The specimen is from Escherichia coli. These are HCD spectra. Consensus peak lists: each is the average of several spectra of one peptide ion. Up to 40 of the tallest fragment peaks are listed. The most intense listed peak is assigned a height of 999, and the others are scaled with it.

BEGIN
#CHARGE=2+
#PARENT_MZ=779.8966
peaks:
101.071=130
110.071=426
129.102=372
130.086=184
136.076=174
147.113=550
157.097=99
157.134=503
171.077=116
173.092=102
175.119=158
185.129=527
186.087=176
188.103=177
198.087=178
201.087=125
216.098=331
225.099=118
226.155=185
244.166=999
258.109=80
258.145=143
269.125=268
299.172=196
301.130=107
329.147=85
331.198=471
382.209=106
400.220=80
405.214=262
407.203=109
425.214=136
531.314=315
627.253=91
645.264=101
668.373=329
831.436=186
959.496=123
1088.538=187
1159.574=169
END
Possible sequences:
1. LANTAEQYHSISPK, probability 0.99
Elemental formula: C68H107N19O23
Calculated monoisotopic mass: 1557.7787 Da
Protein's organism: Escherichia coli
Order not shown by the fragments: L1-A2, S10-I11
Peaks accounted for:
mz,ion
147.113,y1
244.166,y2
331.198,y3
531.314,y5
668.373,y6
831.436,y7
959.496,y8
1088.538,y9
1159.574,y10
185.129,b2
299.172,b3
400.220,b4
129.102,y1-H2O
130.086,y1-NH3
226.155,y2-H2O
382.209,b4-H2O
157.134,a2
173.092,TA internal
186.087,AN internal
188.103,NT-CO internal
198.087,NT-H2O internal
201.087,AE internal
216.098,NT internal
225.099,HS internal
258.109,EQ internal
301.130,YH internal
329.147,AEQ internal
425.214,HSIS internal
101.071,Imm-Q
110.071,Imm-H
136.076,Imm-Y